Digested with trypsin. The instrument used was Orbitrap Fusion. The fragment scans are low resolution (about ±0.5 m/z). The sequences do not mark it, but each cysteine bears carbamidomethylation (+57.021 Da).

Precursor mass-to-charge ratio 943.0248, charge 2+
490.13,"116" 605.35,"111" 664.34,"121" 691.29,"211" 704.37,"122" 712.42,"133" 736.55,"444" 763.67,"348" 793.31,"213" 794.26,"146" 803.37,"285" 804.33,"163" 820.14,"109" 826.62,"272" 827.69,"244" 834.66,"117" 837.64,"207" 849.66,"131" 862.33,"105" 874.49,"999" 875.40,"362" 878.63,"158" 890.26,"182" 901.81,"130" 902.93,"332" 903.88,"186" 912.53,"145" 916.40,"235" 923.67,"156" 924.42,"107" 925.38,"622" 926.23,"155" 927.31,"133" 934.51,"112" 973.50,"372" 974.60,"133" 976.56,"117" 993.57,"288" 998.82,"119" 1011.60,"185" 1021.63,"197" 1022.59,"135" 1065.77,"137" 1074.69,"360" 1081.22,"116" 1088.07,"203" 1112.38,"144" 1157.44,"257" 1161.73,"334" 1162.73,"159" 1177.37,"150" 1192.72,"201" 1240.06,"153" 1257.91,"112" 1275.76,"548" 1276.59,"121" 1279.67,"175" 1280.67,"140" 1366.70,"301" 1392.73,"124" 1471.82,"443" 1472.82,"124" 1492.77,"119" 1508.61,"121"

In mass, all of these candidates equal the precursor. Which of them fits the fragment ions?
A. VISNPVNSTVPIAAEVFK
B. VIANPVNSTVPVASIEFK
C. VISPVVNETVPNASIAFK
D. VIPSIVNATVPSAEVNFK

Which one? A, VISNPVNSTVPIAAEVFK. Per candidate, the matched b and y ions number 12 for A, 3 for B, 1 for C and 3 for D.

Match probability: 0.99
Peak labels: 874.49 -> y8; 1275.76 -> y12; 736.55 -> y14²⁺; 1471.82 -> y14; 973.50 -> y9; 875.40 -> y8 iso1; 1074.69 -> y10; 1161.73 -> y11; 993.57 -> b10-H2O; 1011.60 -> b10; 1162.73 -> y11 iso1; 912.53 -> b9; 974.60 -> y9 iso1; 1472.82 -> y14 iso1; 664.34 -> y6; 1276.59 -> y12 iso1; 1492.77 -> b15